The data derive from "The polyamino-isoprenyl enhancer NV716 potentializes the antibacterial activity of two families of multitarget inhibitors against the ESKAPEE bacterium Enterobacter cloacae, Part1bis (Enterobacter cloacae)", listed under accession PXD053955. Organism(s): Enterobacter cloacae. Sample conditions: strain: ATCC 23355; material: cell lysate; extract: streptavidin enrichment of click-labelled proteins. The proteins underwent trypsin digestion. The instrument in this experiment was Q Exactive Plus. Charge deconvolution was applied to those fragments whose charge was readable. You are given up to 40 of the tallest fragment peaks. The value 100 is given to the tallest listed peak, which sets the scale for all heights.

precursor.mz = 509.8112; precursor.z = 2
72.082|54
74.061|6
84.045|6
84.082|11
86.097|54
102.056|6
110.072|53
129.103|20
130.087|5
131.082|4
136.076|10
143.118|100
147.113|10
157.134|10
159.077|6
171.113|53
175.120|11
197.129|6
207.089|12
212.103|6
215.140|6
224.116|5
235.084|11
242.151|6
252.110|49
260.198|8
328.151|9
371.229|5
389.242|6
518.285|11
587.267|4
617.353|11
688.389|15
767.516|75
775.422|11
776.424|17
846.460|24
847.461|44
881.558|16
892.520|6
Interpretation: HNPVAILVR [90%]
PTMs: none; Formula: C46H79N15O11; Precursor mass error: -0.5 ppm; Cleavages seen: 3 of 8; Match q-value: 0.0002; Observed mass: 1017.608 Da
Peak identities:
143.118,int(VA-28)
767.516,y7
72.082,imm V
86.097,imm L/I
110.072,imm H
171.113,int(VA)
252.110,b2
881.558,y8
175.120,y1
235.084,b2-17
212.103,int(NP)
197.129,int(PV)
224.116,a2